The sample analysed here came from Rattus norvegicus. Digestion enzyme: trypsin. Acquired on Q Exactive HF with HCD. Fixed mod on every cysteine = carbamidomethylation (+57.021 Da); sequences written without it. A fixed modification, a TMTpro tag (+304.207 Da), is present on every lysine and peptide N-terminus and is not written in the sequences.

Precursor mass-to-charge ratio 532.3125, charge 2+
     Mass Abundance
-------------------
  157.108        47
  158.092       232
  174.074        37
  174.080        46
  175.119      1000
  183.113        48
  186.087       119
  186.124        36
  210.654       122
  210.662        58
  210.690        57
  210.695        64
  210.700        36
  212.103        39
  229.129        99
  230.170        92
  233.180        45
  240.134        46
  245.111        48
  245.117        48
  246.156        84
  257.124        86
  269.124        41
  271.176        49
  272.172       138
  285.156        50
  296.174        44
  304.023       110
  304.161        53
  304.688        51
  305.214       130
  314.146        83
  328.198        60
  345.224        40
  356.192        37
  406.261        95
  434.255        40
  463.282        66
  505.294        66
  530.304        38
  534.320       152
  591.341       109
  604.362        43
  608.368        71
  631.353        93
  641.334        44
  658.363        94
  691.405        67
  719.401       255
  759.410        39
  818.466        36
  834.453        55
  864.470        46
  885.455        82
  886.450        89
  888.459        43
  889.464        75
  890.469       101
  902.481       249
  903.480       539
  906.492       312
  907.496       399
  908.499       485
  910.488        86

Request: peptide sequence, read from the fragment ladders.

Precursor: m/z 532.3125; charge: 2+; neutral mass: 1062.610 Da.

y series, C-terminal end first, starting from the mass of water plus a proton (19.018):
y1 175.119: +156.101 = R
y2 246.156: +71.037 = A
y3 345.224: +99.068 = V
y5 530.304: +185.080 = a gap that may be A + N, or G + Q (this step gives no order)
y? 658.363: +128.059 = a gap that may be Q, or A + G (this step gives no order)
The gap from the last y ion to the whole peptide (MH+) is 405.25, which corresponds to T with the terminal +304.21

Stepping through the b ions from the N-terminus, beginning from a proton (1.007):
b1 406.261: +405.254 = T with the terminal +304.21
b2 463.282: +57.021 = G
b3 534.320: +71.038 = A
b4 591.341: +57.021 = G
b5 719.401: +128.060 = Q
b6 818.466: +99.065 = V
Whole peptide (MH+, less water) minus the last b ion: 227.14 = a gap that may be A + R, or L/I + N, or Q + V (this step gives no order)

The assignment is TGAGQVAR, and calculation gives its mass as 1062.611 Da.

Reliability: 99%
Explained peaks: y1-H2O at 157.108, y1-NH3 at 158.092, y1 at 175.119, int(GAG) at 186.087, y2-NH3 at 229.129, y2 at 246.156, int(AGQ) at 257.124, int(GQV) at 285.156, whole tag at 305.214, int(GAGQ) at 314.146, y3-NH3 at 328.198, y3 at 345.224, int(AGQV) at 356.192, b1 at 406.261, b2 at 463.282, y5 at 530.304, b3 at 534.320, b4 at 591.341, y7-NH3 at 641.334, y7 at 658.363, a5 at 691.405, b5 at 719.401, b6 at 818.466